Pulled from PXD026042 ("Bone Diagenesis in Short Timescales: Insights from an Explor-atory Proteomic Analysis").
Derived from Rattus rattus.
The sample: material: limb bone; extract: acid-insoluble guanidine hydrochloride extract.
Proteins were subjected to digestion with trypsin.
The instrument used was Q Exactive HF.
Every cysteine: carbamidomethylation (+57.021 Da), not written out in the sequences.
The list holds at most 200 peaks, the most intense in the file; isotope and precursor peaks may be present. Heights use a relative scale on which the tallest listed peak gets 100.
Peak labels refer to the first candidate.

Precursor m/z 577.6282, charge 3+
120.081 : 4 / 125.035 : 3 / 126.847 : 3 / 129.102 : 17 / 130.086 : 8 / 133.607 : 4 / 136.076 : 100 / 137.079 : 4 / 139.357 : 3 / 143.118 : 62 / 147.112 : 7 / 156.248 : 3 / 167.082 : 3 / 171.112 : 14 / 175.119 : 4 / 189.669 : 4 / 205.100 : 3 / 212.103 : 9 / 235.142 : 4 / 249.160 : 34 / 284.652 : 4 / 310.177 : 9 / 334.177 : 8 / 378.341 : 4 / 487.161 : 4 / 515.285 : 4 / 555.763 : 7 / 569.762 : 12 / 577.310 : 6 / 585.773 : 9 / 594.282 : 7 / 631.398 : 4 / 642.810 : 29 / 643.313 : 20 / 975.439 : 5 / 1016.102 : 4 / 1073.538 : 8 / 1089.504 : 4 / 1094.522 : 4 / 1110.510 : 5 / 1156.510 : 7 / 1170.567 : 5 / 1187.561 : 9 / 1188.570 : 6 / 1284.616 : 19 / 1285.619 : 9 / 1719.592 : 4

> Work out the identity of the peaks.
147.112 y1
310.177 y2
1073.538 y8
1187.561 y9
594.282 y9++
1284.616 y10
642.810 y10++
171.112 b2
334.177 b3
1089.504 b9
129.102 y1-H2O
130.086 y1-NH3
585.773 y9-NH3++
143.118 a2
212.103 int. PN
487.161 int. PNCD
120.081 immonium F
136.076 immonium Y
137.079 immonium Y isotope
643.313 y10++ isotope
1188.570 y9 isotope
1285.619 y10 isotope

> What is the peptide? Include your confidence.
AVYLPNCDRKGFYK, probability 99%

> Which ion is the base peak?
m/z 136.076 = immonium Y; the immonium ion of tyrosine.